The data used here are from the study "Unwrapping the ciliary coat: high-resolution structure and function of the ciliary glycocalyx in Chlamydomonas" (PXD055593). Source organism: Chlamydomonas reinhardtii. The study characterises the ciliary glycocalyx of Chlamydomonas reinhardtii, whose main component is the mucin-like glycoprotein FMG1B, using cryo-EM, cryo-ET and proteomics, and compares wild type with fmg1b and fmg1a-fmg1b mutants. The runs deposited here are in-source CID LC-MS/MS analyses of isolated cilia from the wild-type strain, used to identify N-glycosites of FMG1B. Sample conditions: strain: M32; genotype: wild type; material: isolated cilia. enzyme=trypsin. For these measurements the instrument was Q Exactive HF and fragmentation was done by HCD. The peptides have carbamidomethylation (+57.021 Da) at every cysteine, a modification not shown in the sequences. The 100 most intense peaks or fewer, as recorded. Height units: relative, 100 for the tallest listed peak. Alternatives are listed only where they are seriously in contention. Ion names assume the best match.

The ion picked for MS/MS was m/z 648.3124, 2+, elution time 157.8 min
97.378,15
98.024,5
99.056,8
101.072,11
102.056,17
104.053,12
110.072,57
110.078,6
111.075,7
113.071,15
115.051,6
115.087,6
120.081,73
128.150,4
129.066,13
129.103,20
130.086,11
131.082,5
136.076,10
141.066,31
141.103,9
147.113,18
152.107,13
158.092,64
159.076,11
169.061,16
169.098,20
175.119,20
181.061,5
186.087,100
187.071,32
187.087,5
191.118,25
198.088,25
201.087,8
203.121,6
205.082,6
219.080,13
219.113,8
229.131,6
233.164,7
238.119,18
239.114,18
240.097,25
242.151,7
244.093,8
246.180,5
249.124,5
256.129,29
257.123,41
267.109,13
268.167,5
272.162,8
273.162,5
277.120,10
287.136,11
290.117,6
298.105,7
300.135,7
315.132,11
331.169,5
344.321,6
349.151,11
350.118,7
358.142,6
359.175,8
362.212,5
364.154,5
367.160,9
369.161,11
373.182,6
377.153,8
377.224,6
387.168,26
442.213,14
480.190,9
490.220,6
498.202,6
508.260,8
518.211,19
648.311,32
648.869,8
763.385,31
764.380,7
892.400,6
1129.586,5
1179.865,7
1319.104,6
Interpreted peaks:
102.056: imm E
104.053: imm M
120.081: imm F
129.103: y1-H2O
130.086: y1-NH3
147.113: y1
158.092: a2
169.061: b2-NH3
186.087: b2
229.131: a3
238.119: int. PAS-H2O
239.114: b3-H2O
240.097: b3-NH3
246.180: y2
256.129: int. PAS
257.123: b3
290.117: int. ASM
350.118: int. SMM
377.224: y3
387.168: b4-NH3
508.260: y4
518.211: int. PASMM
648.311: precursor 2+
763.385: y7
Rank 1: NAAFEPASMMVK
Assignment confidence: high
Lower-ranked matches: none
Modified residues: none
Elemental formula: C56H90N14O17S2
Calculated monoisotopic mass: 1294.6050 Da
Mass error: +4.1 ppm
Bond coverage: 7 of 11
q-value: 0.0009
Measured neutral mass: 1294.610 Da